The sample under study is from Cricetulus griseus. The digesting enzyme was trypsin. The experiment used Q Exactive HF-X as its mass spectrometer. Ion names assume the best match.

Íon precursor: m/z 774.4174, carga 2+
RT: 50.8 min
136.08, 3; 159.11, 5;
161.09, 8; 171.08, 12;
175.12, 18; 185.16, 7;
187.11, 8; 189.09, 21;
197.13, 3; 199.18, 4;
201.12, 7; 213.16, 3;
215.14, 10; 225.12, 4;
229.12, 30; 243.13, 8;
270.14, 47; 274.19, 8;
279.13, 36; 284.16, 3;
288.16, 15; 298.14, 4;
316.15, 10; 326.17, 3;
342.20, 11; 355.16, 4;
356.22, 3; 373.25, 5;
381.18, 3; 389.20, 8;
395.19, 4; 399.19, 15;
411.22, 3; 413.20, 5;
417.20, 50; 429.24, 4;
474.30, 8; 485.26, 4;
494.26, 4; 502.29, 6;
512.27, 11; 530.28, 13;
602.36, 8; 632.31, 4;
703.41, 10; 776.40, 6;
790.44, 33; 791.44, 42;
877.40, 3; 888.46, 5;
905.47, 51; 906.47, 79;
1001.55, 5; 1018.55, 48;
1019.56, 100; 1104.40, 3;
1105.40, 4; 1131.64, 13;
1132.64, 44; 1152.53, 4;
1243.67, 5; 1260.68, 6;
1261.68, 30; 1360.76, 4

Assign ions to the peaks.
175.12 (y1+ +R) | 274.19 (y2+ +V) | 373.25 (y3+ +V) | 474.30 (y4+ +T) | 602.36 (y5+ +Q) | 703.41 (y6+ +T) | 790.44 (y7+ +S) | 905.47 (y8+ +N(deam)) | 1018.55 (y9+ +I) | 1131.64 (y10+ +I) | 1260.68 (y11+ +E) | 189.09 (b2+ +TS) | 288.16 (b3+ +V) | 417.20 (b4+ +E) | 530.28 (b5+ +I) | 171.08 (b2-H2O+) | 270.14 (b3-H2O+) | 399.19 (b4-H2O+) | 512.27 (b5-H2O+) | 161.09 (a2+) | 389.20 (a4+) | 502.29 (a5+) | 159.11 (int(SV-CO)) | 187.11 (int(SV)) | 201.12 (int(TV)) | 215.14 (int(EI-CO)) | 225.12 (int(EI-H2O)) | 229.12 (int(VE)) | 243.13 (int(EI)) | 298.14 (int(SVE-H2O)) | 316.15 (int(SVE)) | 342.20 (int(VEI)) | 356.22 (int(EII)) | 429.24 (int(SVEI))

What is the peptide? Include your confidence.
1. TSVEIIN(deam)STQTVVR (99%)

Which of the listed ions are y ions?
y1, y2, y3, y4, y5, y6, y7, y8, y9, y10 and y11.

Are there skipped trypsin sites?
None present.

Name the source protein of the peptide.
Zinc transporter 1 isoform X2 (Slc30a1, A0A9J7FZL3), residues 287 to 300 (not unique: other genes encoding it, 1).

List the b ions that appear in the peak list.
b2, b3, b4 and b5.